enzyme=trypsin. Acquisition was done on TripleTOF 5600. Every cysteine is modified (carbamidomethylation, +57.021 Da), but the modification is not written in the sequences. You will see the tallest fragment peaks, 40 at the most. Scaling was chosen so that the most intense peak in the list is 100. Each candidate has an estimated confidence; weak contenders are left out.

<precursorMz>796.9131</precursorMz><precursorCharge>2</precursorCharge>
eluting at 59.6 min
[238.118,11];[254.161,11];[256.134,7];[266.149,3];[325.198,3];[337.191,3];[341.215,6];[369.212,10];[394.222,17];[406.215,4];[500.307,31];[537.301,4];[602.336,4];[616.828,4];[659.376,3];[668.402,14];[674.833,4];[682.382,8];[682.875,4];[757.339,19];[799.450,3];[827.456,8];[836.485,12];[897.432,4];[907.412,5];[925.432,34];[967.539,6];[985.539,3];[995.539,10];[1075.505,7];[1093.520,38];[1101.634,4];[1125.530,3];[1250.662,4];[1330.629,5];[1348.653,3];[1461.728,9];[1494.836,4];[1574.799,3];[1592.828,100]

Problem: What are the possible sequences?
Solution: RPAS(ph)PPAPAPAPSALL [0.99]

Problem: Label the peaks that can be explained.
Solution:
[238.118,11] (?);[254.161,11] (b2);[256.134,7] (?);[266.149,3] (internal-PPA);[325.198,3] (b3);[337.191,3] (?);[341.215,6] (?);[369.212,10] (internal-PSAL);[394.222,17] (b4-H3PO4);[406.215,4] (?);[500.307,31] (y5);[537.301,4] (internal-PAPSAL);[602.336,4] (?);[616.828,4] (?);[659.376,3] (?);[668.402,14] (y7);[674.833,4] (b14²⁺);[682.382,8] (b15-H3PO4²⁺);[682.875,4] (?);[757.339,19] (b7);[799.450,3] (?);[827.456,8] (b9-H3PO4);[836.485,12] (y9);[897.432,4] (a9);[907.412,5] (b9-H2O);[925.432,34] (b9);[967.539,6] (?);[985.539,3] (?);[995.539,10] (b11-H3PO4);[1075.505,7] (b11-H2O);[1093.520,38] (b11);[1101.634,4] (y12);[1125.530,3] (?);[1250.662,4] (b14-H3PO4);[1330.629,5] (b14-H2O);[1348.653,3] (b14);[1461.728,9] (b15);[1494.836,4] (?);[1574.799,3] (?);[1592.828,100] (parent)